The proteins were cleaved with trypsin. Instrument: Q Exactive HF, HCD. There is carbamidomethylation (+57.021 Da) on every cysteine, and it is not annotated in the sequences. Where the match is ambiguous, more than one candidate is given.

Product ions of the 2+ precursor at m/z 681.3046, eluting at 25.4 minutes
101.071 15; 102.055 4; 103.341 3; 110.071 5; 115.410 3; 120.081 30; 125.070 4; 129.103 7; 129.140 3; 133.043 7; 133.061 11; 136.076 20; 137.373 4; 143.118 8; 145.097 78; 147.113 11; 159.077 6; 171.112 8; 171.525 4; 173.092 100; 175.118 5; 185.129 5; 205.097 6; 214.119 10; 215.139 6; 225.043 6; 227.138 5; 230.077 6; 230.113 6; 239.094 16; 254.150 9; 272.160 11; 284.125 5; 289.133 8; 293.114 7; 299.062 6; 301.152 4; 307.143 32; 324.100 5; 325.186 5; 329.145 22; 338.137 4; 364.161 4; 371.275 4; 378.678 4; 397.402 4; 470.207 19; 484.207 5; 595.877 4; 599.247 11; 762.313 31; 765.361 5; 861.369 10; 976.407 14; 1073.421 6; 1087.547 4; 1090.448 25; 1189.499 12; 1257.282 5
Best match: TAVNDVYEYCK (very high, 99%)
Modified residues: only the fixed ones
Molecular formula: C59H88N14O21S
Mass error: -1.7 ppm
Backbone bonds with an ion: 8 of 10
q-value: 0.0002
Peptide ends: one end was not made by the enzyme
Fragment matches: 147.113 -> y(1) | 307.143 -> y(2) | 470.207 -> y(3) | 599.247 -> y(4) | 762.313 -> y(5) | 976.407 -> y(7) | 1090.448 -> y(8) | 173.092 -> b(2) | 272.160 -> b(3) | 129.103 -> y(1)-H2O | 289.133 -> y(2)-H2O | 1073.421 -> y(8)-NH3 | 254.150 -> b(3)-H2O | 484.207 -> b(5)-NH3 | 145.097 -> a(2) | 143.118 -> internal-AV-CO | 171.112 -> internal-AV | 214.119 -> internal-VN | 230.077 -> internal-ND | 293.114 -> internal-YE | 324.100 -> internal-YC | 329.145 -> internal-VND | 102.055 -> immonium E | 133.043 -> immonium C(cam) | 136.076 -> immonium Y